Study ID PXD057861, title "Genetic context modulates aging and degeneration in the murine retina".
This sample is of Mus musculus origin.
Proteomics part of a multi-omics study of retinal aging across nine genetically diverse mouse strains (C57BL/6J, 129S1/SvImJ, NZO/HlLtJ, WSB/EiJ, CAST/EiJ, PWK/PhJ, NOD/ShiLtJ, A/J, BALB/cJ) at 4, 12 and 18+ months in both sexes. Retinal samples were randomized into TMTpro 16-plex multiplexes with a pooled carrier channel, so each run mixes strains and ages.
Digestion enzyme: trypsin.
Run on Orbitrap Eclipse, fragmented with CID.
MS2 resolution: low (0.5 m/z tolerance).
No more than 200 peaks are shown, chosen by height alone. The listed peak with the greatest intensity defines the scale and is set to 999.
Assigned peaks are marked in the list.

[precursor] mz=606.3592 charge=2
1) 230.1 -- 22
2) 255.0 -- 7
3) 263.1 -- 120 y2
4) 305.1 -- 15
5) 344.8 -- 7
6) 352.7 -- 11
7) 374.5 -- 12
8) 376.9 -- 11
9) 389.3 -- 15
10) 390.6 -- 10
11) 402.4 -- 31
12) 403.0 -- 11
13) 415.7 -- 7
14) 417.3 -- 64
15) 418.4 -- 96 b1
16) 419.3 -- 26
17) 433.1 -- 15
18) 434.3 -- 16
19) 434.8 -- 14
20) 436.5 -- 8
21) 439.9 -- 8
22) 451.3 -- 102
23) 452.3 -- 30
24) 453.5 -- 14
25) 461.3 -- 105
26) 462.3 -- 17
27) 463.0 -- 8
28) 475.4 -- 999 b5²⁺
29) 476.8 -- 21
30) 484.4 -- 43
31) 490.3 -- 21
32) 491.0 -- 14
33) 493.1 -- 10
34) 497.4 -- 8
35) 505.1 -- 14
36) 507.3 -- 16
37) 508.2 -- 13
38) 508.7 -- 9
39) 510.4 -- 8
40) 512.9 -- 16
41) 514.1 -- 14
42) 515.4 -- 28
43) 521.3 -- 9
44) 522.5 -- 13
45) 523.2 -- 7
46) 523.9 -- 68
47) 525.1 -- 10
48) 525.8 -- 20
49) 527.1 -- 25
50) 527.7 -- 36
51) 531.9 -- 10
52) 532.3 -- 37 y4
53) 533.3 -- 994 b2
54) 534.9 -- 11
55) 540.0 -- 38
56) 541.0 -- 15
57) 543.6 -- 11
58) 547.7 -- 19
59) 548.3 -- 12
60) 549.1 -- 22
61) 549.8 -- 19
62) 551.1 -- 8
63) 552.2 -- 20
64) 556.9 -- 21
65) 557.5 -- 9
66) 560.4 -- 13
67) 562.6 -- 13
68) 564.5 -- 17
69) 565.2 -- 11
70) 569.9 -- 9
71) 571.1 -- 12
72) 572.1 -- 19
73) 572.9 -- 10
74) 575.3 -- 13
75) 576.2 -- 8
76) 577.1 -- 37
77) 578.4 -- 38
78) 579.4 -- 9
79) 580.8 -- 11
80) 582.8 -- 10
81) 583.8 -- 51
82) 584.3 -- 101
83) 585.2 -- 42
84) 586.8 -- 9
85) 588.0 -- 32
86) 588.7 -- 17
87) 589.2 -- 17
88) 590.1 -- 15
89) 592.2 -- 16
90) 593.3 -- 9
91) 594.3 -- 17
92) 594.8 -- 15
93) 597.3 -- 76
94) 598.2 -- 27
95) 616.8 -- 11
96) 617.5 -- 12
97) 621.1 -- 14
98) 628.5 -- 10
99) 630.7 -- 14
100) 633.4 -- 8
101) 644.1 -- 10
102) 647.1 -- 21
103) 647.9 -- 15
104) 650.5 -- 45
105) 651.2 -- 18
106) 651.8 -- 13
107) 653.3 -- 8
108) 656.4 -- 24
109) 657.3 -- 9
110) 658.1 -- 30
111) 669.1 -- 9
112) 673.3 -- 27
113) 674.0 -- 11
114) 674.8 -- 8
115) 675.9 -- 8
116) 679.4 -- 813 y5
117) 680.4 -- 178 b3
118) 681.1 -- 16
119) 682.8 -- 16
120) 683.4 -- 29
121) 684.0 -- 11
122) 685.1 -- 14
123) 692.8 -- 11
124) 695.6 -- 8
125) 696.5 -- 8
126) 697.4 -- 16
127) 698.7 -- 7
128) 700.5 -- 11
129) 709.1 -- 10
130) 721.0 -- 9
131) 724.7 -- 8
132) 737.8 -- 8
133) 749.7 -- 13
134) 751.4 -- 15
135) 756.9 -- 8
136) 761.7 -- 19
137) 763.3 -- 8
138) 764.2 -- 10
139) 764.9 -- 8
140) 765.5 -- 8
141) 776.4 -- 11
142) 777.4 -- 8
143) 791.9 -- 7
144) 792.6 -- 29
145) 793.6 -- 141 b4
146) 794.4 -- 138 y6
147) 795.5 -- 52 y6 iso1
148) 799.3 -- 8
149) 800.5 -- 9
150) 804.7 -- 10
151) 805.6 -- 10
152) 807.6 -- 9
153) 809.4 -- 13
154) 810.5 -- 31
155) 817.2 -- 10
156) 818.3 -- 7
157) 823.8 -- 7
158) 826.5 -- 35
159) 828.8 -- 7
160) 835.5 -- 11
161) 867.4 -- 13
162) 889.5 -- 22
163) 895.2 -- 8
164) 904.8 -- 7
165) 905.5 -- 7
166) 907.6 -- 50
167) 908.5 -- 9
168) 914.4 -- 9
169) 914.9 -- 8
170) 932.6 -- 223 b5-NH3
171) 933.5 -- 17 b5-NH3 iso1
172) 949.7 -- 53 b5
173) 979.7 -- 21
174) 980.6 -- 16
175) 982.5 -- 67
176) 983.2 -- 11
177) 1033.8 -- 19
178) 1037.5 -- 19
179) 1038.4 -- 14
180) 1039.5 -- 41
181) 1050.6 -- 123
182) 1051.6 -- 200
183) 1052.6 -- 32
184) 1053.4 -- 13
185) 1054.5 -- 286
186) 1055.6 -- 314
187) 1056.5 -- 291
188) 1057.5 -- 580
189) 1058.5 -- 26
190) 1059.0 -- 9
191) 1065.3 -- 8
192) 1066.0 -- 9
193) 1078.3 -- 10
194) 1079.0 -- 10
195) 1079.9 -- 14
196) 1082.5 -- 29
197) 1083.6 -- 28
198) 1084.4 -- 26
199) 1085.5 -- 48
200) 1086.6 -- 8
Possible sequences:
1. (tmtpro)-LDFLRPF - 0.99
Mods: a TMTpro tag on the N-terminus; Molecular formula: C53[13C]7H91N11[15N]2O13; Share of listed intensity explained: 43%; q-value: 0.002; Protein match: Proteasome subunit beta type-7 (Psmb7, P70195); Taxon: Mus musculus